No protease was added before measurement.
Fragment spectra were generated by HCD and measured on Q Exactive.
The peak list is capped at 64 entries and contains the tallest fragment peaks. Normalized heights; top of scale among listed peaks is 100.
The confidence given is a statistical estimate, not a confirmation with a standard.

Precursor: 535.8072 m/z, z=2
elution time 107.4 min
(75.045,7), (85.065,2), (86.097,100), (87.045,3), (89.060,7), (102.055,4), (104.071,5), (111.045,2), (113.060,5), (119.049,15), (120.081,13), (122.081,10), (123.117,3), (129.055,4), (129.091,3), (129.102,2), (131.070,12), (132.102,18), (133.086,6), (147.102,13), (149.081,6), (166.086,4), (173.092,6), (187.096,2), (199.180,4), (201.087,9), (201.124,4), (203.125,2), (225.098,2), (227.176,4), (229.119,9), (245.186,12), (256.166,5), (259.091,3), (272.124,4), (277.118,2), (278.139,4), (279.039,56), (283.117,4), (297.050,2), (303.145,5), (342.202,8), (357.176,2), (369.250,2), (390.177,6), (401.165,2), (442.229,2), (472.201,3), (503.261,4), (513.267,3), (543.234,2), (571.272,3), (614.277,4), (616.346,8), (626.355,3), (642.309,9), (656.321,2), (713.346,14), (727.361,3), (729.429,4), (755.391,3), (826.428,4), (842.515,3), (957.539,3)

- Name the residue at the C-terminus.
  Residue: leucine or isoleucine (L/I).

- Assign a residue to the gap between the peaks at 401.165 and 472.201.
  With a residue mass of 71.037, alanine (A) matches the gap of 71.036.

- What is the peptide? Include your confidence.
  1. AEAEAVAALLL, probability 99%

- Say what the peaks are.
  132.102 y_1
245.186 y_2
201.087 b_2
272.124 b_3
401.165 b_4
472.201 b_5
571.272 b_6
642.309 b_7
713.346 b_8
826.428 b_9
227.176 y_2-H2O
173.092 a_2
256.166 internal AAL
369.250 internal AALL
86.097 L/I immonium
102.055 E immonium

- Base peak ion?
  m/z 86.097: L/I immonium, the immonium ion of leucine or isoleucine.

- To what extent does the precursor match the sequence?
  Using the theoretical m/z of 535.8082, one obtains an error of -1.9 ppm.

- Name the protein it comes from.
  Zinc finger protein AEBP2 (AEBP2, Q6ZN18), residues 49 to 59.

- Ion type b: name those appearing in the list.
  b2, b3, b4, b5, b6, b7, b8 and b9.